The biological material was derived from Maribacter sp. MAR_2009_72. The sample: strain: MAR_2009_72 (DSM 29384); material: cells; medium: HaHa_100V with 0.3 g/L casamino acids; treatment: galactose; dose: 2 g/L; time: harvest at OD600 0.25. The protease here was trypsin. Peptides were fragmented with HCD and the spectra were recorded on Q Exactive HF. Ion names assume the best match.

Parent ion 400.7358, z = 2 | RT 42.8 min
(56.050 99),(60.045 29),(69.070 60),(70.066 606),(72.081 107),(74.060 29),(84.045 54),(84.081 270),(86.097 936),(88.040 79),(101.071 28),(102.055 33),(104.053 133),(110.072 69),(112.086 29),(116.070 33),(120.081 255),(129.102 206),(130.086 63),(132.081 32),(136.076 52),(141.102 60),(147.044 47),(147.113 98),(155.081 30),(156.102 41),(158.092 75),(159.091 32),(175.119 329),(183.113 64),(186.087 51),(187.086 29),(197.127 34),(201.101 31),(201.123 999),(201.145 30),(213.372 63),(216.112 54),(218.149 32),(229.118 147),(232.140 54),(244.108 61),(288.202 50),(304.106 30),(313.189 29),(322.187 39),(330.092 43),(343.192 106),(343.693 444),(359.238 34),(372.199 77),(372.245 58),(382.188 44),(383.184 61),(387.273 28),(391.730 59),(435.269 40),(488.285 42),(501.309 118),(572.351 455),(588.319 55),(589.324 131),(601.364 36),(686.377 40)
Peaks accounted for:
y1+	175.119
y2+	288.202
y3+	387.273
y4+	501.309
y5+	572.351
b2+	229.118
y1-NH3+	158.092
a1+	88.040
a2+	201.123
prec-H2O++	391.730
AN internal	186.087
Imm-V	72.081
Imm-L/I	86.097
Imm-R-NH3	112.086
Candidate sequences:
1. DIANVLR [0.95]
Share of listed intensity explained: 46%; Bonds covered: 5 of 6; Measured neutral mass: 799.457 Da; Residues the ladder does not order: D1-I2